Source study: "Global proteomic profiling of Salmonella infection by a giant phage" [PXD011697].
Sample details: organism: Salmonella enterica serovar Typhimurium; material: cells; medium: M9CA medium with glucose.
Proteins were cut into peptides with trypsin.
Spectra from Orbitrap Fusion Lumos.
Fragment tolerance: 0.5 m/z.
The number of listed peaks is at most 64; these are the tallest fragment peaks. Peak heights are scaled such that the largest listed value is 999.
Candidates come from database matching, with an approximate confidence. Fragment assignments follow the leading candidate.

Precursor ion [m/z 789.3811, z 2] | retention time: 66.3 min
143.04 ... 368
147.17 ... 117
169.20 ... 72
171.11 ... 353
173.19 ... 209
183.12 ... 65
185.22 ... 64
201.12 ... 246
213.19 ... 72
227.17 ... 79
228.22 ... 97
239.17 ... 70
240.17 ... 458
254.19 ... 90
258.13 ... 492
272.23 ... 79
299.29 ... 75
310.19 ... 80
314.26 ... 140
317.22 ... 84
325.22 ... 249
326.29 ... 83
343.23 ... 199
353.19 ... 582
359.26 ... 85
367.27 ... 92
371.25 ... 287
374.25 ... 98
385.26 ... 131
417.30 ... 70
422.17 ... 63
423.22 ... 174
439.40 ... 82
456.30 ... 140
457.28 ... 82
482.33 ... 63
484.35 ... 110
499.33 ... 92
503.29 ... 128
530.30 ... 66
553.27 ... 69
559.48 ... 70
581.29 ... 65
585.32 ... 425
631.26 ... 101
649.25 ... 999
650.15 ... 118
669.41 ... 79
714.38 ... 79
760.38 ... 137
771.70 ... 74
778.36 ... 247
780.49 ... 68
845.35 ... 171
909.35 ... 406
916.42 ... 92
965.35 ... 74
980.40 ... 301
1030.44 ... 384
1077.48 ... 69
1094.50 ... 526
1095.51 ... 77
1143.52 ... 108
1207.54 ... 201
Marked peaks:
- 147.17: y1
- 423.22: y3
- 649.25: y5
- 778.36: y6
- 909.35: y7
- 980.40: y8
- 1094.50: y9
- 1207.54: y10
- 171.11: b2
- 258.13: b3
- 371.25: b4
- 484.35: b5
- 669.41: b7
- 631.26: y5-H2O
- 760.38: y6-H2O
- 1077.48: y9-NH3
- 240.17: b3-H2O
- 353.19: b4-H2O
- 581.29: b6-NH3
- 143.04: a2
- 343.23: a4
- 456.30: a5
- 780.49: parent-H2O 2+
- 650.15: y5 13C
- 1095.51: y9 13C
Best match: AVSLINAMEPEM[Oxidation]EK (medium); else AVTVINAMEPEM[Oxidation]EK (very low)
The evidence is split between these peptides.
Neutral mass: 1576.748 Da